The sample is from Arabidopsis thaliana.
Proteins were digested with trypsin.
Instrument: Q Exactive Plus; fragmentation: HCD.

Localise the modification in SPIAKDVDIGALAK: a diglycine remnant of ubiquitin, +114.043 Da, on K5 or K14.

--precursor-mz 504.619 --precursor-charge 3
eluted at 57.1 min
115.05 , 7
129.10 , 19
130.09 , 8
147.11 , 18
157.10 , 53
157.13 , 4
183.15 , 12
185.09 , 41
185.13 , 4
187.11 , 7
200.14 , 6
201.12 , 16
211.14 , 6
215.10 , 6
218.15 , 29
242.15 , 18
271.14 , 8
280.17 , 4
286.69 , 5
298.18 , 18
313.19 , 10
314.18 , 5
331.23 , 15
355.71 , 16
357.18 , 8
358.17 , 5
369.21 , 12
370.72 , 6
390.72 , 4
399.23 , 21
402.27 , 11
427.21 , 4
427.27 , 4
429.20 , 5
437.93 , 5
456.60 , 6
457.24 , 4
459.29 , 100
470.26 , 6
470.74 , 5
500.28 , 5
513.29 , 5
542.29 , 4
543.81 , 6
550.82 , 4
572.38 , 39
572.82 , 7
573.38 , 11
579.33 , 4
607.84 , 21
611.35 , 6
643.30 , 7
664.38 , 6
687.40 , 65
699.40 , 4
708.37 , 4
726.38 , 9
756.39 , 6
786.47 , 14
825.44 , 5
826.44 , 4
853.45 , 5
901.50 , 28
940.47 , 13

y2 at 218.15, y5 at 459.29 and y7 at 687.40 can be matched with the modification on K5, but not with it on K14. The modification resides on K5; written in full, SPIAK[GG]DVDIGALAK.

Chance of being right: 99%
Interpreted peaks: y1 = 147.11, y2 = 218.15, y3 = 331.23, y4 = 402.27, y5 = 459.29, y6^2+ = 286.69, y7 = 687.40, y8 = 786.47, y9 = 901.50, y11^2+ = 607.84, y12^2+ = 664.38, b2 = 185.09, b3 = 298.18, b4 = 369.21, b5 = 611.35, b6 = 726.38, b7 = 825.44, b8 = 940.47, b8^2+ = 470.74, y1-18 = 129.10, y1-17 = 130.09, y2-18 = 200.14, y2-17 = 201.12, b3-18 = 280.17, b6-18 = 708.37, a2 = 157.10, int. IA-28 = 157.13, int. PI-28 = 183.15, int. IA = 185.13, int. DV-28 = 187.11, int. PI = 211.14, int. DV = 215.10, int. IGA = 242.15, int. GALA = 313.19, int. AK[GG] = 314.18, int. DIGA = 357.18, int. K[GG]D = 358.17, int. K[GG]DV = 457.24